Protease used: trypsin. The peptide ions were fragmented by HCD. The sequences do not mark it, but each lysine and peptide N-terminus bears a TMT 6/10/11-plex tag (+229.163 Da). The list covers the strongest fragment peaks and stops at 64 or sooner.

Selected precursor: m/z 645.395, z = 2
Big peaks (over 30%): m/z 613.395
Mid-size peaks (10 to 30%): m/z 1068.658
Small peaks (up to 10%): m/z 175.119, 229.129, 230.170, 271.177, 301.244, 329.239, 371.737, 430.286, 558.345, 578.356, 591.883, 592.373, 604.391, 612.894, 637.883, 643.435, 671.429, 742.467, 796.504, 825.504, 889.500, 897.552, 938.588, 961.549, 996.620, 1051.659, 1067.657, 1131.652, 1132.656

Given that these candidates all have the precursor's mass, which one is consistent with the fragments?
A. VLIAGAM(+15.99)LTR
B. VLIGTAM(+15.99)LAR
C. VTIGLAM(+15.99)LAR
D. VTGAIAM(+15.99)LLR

D = VTGAIAM(+15.99)LLR.

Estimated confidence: 99%
Fragment assignments: 175.119 y1+ | 230.170 whole tag | 271.177 y2-NH3+ | 301.244 a1+ | 329.239 b1+ | 430.286 b2+ | 558.345 b4+ | 613.395 parent-CH4SO++ | 643.435 a5+ | 671.429 b5+ | 742.467 b6+ | 796.504 y8-CH4SO+ | 825.504 b7-CH4SO+ | 889.500 b7+ | 897.552 y9-CH4SO+ | 938.588 b8-CH4SO+ | 961.549 y9+